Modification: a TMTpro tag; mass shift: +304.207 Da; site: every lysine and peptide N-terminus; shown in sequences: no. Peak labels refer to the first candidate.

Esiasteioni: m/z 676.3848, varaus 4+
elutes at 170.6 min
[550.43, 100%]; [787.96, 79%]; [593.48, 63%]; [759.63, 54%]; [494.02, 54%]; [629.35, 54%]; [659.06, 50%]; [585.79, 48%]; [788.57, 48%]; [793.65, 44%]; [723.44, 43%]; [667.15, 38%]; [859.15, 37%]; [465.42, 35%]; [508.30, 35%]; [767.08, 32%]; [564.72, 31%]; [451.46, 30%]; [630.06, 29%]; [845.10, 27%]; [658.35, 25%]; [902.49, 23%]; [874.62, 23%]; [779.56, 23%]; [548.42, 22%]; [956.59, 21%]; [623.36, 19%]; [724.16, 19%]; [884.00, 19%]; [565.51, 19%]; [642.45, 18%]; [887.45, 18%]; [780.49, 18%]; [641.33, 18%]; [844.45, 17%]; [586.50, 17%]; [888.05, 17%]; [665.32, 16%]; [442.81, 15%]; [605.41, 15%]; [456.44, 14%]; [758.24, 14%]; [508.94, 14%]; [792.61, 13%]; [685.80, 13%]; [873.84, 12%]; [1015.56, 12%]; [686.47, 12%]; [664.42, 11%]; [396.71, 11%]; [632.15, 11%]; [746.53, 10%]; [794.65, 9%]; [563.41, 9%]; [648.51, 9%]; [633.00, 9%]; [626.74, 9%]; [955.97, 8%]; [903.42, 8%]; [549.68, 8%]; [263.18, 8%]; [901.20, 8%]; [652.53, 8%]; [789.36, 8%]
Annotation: 451.46 = y1 | 548.42 = y2 | 792.61 = y4 | 465.42 = y5++ | 494.02 = y6++ | 550.43 = y7++ | 629.35 = y9++ | 685.80 = y10++ | 759.63 = y11++ | 787.96 = y12++ | 844.45 = y13++ | 901.20 = y14++ | 686.47 = b3 | 902.49 = b5 | 1015.56 = b6 | 667.15 = b9++ | 723.44 = b10++ | 767.08 = b11++ | 859.15 = b13++ | 887.45 = b14++ | 955.97 = b15++ | 793.65 = b12-H2O++ | 903.42 = b5 13C
Candidate: YFASEIIGFLSAIGHPFPK 99%
PTMs: only the fixed ones
Chemical formula: C119[13C]14H198N24[15N]4O31
Intensity explained: 48%
Cleavages seen: 14 of 18
Organism: Homo sapiens
Observed mass: 2701.510 Da

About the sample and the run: The sample under study is from Homo sapiens. The sample was digested using trypsin. The instrument was Orbitrap Fusion Lumos, and the fragmentation method was CID. Fragment tolerance: 0.5 m/z.